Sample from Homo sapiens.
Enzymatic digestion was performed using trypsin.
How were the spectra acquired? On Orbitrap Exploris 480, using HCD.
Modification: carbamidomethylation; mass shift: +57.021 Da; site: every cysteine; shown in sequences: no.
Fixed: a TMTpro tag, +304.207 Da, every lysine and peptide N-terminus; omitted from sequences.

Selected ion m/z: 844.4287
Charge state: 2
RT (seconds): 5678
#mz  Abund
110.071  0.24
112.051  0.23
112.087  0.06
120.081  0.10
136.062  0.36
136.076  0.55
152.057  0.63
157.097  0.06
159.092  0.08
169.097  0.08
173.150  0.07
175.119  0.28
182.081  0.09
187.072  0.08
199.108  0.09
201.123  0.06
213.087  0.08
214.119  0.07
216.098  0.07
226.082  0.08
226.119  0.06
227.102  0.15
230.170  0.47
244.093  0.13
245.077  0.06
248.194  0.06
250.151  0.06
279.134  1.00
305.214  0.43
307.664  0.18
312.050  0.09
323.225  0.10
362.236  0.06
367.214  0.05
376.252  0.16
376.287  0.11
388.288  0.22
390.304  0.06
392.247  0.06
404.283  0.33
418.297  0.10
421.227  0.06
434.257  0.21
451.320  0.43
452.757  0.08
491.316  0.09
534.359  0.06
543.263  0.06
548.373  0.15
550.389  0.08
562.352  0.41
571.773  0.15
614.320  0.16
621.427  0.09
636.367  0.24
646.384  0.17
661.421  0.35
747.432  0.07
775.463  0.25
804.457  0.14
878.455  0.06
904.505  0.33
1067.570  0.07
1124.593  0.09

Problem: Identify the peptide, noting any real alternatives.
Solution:
#1 VSAVNEYGVGEPY [99%]

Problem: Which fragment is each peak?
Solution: 182.081 [y1] | 279.134 [y2] | 404.283 [b1] | 491.316 [b2] | 562.352 [b3] | 661.421 [b4] | 775.463 [b5] | 904.505 [b6] | 1067.570 [b7] | 1124.593 [b8] | 376.287 [a1] | 534.359 [a3] | 214.119 [int(GVG)] | 136.076 [imm. Y] | 305.214 [cleaved tag]

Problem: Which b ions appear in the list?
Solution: b1, b2, b3, b4, b5, b6, b7 and b8.